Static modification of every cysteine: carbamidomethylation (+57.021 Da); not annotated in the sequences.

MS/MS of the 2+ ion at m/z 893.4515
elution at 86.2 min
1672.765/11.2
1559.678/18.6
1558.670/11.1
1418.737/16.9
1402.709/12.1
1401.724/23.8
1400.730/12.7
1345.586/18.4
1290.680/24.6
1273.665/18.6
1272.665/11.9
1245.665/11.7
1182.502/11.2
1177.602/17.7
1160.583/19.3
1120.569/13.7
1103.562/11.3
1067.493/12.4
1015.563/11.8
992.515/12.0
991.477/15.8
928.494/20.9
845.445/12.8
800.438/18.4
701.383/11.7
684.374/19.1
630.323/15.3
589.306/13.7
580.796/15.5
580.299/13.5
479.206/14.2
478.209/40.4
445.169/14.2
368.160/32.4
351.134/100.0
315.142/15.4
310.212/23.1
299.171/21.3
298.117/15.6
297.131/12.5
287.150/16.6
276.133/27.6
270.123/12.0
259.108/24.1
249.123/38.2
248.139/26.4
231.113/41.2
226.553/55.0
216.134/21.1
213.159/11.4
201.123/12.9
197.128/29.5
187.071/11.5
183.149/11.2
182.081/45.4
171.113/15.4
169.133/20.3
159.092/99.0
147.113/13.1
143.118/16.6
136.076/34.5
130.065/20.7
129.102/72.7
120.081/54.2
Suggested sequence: QFSKPIGSFQGIQWY (99%)
Modified residues: none
Formula: C86H120N20O22
Mass error: -0.1 ppm
Intensity explained: 50%
Backbone bonds with an ion: 8 of 14
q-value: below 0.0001
Taxon: Fervidobacterium pennivorans
Observed mass: 1784.888 Da
Specificity: one end was not made by the enzyme
Ion assignments: imm. W 159.092 | imm. F 120.081 | y(1)+ 182.081 | y(3)-H2O+ 478.209 | imm. Y 136.076 | y(2)+ 368.160 | b(2)+ 276.133 | a(2)+ 248.139 | b(12)+ 1290.680 | b(2)-NH3+ 259.108 | b(13)-NH3+ 1401.724 | int QGI 299.171 | int SK 216.134 | b(6)-NH3+ 684.374 | b(12)-NH3+ 1273.665 | b(11)+ 1177.602 | b(13)+ 1418.737 | int IG-CO 143.118 | int QW-CO 287.150 | b(11)-H2O++ 13C 580.796 | int QW 315.142 | int IG 171.113 | int PIGSFQ 630.323 | b(11)++ 589.306 | b(10)+ 1120.569 | b(11)-H2O++ 580.299 | b(8)+ 845.445 | b(13)-H2O+ 1400.730 | y(9)-H2O+ 1067.493 | b(9)+ 992.515 | b(12)-H2O+ 1272.665

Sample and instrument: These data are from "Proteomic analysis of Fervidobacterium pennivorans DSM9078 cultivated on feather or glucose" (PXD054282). The biological material was derived from Fervidobacterium pennivorans DSM 9078. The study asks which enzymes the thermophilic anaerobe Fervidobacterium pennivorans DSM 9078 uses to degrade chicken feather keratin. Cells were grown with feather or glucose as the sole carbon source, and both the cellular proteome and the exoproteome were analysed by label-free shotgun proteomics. Digestion of the proteins employed trypsin. Spectra were acquired on Orbitrap Exploris 480.